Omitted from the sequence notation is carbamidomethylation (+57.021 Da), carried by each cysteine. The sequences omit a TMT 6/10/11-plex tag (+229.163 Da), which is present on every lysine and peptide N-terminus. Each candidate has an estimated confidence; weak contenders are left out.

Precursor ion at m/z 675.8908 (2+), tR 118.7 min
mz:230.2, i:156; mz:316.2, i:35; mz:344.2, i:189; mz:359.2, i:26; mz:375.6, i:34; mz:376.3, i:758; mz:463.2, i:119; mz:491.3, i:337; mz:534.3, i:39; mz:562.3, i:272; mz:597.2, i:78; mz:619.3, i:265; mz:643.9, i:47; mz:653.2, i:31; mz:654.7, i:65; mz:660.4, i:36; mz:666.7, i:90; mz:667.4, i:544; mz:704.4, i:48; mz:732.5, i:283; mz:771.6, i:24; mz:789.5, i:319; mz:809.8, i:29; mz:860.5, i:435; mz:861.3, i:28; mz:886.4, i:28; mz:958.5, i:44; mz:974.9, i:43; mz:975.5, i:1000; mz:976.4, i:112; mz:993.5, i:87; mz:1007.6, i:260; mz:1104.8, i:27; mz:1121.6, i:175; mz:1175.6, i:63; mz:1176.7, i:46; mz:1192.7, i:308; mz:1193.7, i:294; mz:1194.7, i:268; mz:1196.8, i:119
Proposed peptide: NFAGLQDK [99%]
Chemical formula: C55[13C]8H101N13[15N]2O17 | Explained intensity: 72% | Backbone bonds with an ion: 4 of 7 | Protein: Catechol O-methyltransferase (Comt, P22734) | Location: 147-154 | Species: Rattus norvegicus
Ion assignments: 316.2 [a_1] | 344.2 [b_1] | 359.2 [y_1-NH3] | 376.3 [y_1] | 463.2 [a_2] | 491.3 [y_2 or b_2] | 534.3 [a_3] | 562.3 [b_3] | 619.3 [b_4 or y_3] | 667.4 [prec-H2O^2+] | 704.4 [a_5] | 732.5 [y_4 or b_5] | 771.6 [y_5-H2O] | 789.5 [y_5] | 860.5 [y_6] | 861.3 [y_6 iso1] | 958.5 [b_7-NH3] | 975.5 [b_7] | 976.4 [b_7 iso1] | 1007.6 [y_7]

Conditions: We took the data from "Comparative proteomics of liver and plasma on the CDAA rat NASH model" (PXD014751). This sample is of Rattus norvegicus origin. The sample: strain: Han Wistar (RjHan:WI); time: 12 weeks on diet; diet: CDAA and CSAA animals mixed in one TMT plex. Enzyme: trypsin. Instrument and fragmentation method: Orbitrap Fusion Lumos, CID. The fragment scans are low resolution (about ±0.5 m/z).